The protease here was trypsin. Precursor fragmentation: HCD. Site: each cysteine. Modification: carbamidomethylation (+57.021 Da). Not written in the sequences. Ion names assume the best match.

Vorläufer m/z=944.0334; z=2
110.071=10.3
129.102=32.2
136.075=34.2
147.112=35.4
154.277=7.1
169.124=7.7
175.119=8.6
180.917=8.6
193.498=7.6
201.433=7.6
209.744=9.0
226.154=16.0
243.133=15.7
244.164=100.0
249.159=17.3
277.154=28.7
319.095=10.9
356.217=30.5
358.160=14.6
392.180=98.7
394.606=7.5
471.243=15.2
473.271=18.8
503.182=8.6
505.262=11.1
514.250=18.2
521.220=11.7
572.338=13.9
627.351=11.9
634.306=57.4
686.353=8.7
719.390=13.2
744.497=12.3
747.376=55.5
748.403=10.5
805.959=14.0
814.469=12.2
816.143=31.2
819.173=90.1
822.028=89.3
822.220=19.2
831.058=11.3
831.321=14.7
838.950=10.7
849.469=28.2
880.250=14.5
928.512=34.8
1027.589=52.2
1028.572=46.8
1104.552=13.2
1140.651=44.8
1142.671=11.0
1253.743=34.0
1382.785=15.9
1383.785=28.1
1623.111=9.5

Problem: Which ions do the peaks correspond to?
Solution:
y2: 244.164
b3: 392.180
b5: 634.306
b6: 747.376
y10: 1027.589
y11: 1140.651
y1: 147.112
y9: 928.512
Y immonium: 136.075
y12: 1253.743
y1-H2O: 129.102
internal-LEL: 356.217
b2: 277.154
y5: 473.271
a2: 249.159
y2-H2O: 226.154
y13: 1382.785
internal-LE: 243.133
internal-DLEL: 471.243
internal-DLE: 358.160
y15(2+): 805.959
y6: 572.338
a6: 719.390
y8: 814.469
internal-YDLE: 521.220
b4: 505.262

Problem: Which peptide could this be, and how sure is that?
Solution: LYDLELIVNNKVASAPK
Assignment confidence: secure, 99%

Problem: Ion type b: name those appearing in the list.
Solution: b2, b3, b4, b5 and b6.